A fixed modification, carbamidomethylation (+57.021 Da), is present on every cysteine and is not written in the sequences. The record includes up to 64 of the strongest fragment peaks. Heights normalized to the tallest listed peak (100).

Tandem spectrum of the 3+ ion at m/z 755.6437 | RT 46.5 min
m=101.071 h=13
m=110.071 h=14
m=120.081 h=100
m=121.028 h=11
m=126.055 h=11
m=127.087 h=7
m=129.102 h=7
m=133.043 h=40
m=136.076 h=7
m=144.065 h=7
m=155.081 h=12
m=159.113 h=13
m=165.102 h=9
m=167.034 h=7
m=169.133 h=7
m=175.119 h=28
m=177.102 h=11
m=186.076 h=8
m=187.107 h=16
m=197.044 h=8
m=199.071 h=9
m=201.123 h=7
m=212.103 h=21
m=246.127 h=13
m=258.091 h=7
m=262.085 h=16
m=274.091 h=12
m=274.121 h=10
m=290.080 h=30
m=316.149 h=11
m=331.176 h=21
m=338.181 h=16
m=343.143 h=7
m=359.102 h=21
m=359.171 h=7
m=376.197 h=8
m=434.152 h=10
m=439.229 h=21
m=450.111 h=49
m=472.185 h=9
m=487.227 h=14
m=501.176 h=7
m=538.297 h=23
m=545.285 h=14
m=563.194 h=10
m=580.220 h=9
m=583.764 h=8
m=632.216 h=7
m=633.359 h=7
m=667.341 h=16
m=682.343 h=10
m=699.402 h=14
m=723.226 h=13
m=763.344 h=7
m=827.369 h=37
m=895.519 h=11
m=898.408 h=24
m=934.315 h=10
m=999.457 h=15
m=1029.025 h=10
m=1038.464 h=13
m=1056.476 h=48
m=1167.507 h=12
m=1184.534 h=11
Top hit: CECICPGGFQGTACEVTYR - high
Monoisotopic mass: 2263.9119 Da
Precursor error: -1.2 ppm
Share of listed intensity explained: 68%
Cleavages seen: 15 of 18
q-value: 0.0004
Observed mass: 2263.909 Da
Residues the ladder does not order: C1-E2, P6-G8
What each peak is:
m=101.071 h=13 "immonium Q"
m=110.071 h=14 "?"
m=120.081 h=100 "immonium F"
m=121.028 h=11 "?"
m=126.055 h=11 "?"
m=127.087 h=7 "int PG-CO"
m=129.102 h=7 "?"
m=133.043 h=40 "a1"
m=136.076 h=7 "immonium Y"
m=144.065 h=7 "?"
m=155.081 h=12 "int PG"
m=159.113 h=13 "?"
m=165.102 h=9 "?"
m=167.034 h=7 "?"
m=169.133 h=7 "?"
m=175.119 h=28 "y1"
m=177.102 h=11 "?"
m=186.076 h=8 "?"
m=187.107 h=16 "?"
m=197.044 h=8 "?"
m=199.071 h=9 "?"
m=201.123 h=7 "int VT"
m=212.103 h=21 "int PGG"
m=246.127 h=13 "int CI-CO"
m=258.091 h=7 "int CP"
m=262.085 h=16 "a2"
m=274.091 h=12 "?"
m=274.121 h=10 "int CI"
m=290.080 h=30 "b2"
m=316.149 h=11 "?"
m=331.176 h=21 "?"
m=338.181 h=16 "y2"
m=343.143 h=7 "?"
m=359.102 h=21 "?"
m=359.171 h=7 "int PGGF"
m=376.197 h=8 "?"
m=434.152 h=10 "int CIC"
m=439.229 h=21 "y3"
m=450.111 h=49 "b3"
m=472.185 h=9 "?"
m=487.227 h=14 "int PGGFQ"
m=501.176 h=7 "?"
m=538.297 h=23 "y4"
m=545.285 h=14 "?"
m=563.194 h=10 "b4"
m=580.220 h=9 "?"
m=583.764 h=8 "y10-H2O(2+)"
m=632.216 h=7 "?"
m=633.359 h=7 "?"
m=667.341 h=16 "y5"
m=682.343 h=10 "?"
m=699.402 h=14 "?"
m=723.226 h=13 "b5"
m=763.344 h=7 "y14-NH3(2+)"
m=827.369 h=37 "y6"
m=895.519 h=11 "?"
m=898.408 h=24 "y7"
m=934.315 h=10 "b8"
m=999.457 h=15 "y8"
m=1029.025 h=10 "?"
m=1038.464 h=13 "y9-H2O"
m=1056.476 h=48 "y9"
m=1167.507 h=12 "y10-NH3"
m=1184.534 h=11 "y10"

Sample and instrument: Sample origin: Mus musculus. Experimental condition: strain: CD1; material: plasma; extract: heparin-bound fraction; health: normal pancreas. Digest: trypsin. Instrument: Q Exactive.